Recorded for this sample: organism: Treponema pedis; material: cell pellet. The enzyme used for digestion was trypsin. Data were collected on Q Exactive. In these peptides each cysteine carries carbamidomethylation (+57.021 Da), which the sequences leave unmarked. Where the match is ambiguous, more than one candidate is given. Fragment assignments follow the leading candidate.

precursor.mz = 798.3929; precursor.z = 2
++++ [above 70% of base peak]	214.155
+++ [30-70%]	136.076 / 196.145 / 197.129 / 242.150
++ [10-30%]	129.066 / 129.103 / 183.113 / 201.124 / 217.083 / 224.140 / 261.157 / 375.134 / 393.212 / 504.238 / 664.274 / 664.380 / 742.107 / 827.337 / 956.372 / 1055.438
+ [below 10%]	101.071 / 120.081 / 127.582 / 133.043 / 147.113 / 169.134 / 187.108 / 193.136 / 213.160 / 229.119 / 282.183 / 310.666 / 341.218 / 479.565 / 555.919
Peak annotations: 101.071 a1; 129.103 y1-H2O; 133.043 Imm-C(cam); 136.076 Imm-Y; 147.113 y1; 183.113 int. SL-H2O; 187.108 int. VS; 201.124 int. SL; 213.160 int. IV; 214.155 a2; 224.140 b2-H2O; 229.119 int. VE; 242.150 b2; 261.157 y2; 341.218 b3; 504.238 y4; 664.274 y5; 827.337 y6; 956.372 y7; 1055.438 y8
Candidate: QIVSLVEYCNENK
Confidence in the match: 99%
Monoisotopic mass: 1594.7661 Da
Explained intensity: 62%
Measured neutral mass: 1594.771 Da
Order taken from the database: Q1-I2, S4-L5, N10-E11